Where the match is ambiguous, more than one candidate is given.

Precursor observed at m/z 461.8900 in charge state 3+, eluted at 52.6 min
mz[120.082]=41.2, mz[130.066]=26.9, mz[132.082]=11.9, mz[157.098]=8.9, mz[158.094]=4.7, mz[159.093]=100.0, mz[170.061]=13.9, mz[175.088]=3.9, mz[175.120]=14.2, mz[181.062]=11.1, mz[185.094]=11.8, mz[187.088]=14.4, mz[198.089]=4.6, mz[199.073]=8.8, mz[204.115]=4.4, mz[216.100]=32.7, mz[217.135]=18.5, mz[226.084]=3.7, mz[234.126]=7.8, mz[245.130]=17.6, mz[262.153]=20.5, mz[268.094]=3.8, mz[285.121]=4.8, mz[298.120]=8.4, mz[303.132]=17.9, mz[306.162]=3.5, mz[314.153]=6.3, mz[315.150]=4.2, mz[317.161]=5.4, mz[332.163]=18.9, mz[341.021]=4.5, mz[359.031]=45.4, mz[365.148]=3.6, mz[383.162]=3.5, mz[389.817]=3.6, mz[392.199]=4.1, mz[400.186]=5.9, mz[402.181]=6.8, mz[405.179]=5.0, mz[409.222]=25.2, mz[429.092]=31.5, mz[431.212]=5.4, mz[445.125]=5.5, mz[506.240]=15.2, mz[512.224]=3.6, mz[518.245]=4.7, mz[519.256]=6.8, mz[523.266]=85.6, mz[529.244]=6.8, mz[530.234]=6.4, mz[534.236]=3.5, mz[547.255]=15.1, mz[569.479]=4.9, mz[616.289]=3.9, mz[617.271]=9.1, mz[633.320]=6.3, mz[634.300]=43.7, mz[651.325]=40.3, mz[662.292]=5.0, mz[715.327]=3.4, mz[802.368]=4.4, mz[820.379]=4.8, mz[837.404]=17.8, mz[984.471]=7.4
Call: SQSPFWQNFSR
Chance of being right: 0.99
PTMs: none | Molecular formula: C63H86N18O18 | Calculated mass: 1382.6367 Da | Precursor mass error: +8.2 ppm | Precursor neutral mass: 1382.648 Da | Order not shown by the fragments: S1-Q2
Ions assigned:
* 159.093 = immonium W
* 523.266 = y4
* 634.300 = y5-17
* 120.082 = immonium F
* 651.325 = y5
* 216.100 = b2
* 409.222 = y3
* 262.153 = y2
* 332.163 = int SPF
* 303.132 = b3
* 837.404 = y6
* 245.130 = y2-17
* 506.240 = y4-17
* 547.255 = b5
* 175.120 = y1
* 185.094 = int SP
* 157.098 = int SP-28
* 199.073 = b2-17
* 984.471 = y7
* 529.244 = b5-18
* 519.256 = a5
* 530.234 = b5-17
* 314.153 = int SPF-18
* 633.320 = y5-18
* 400.186 = b4
* 317.161 = y5-18(2+)
* 431.212 = int PFW
* 285.121 = b3-18
* 820.379 = y6-17
* 518.245 = int SPFW
* 158.094 = y1-17
* 198.089 = b2-18
* 315.150 = int WQ
* 392.199 = y3-17
* 383.162 = b4-17
* 715.327 = b6-18

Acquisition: Derived from Homo sapiens. Proteolysis: trypsin. Fragmented by HCD.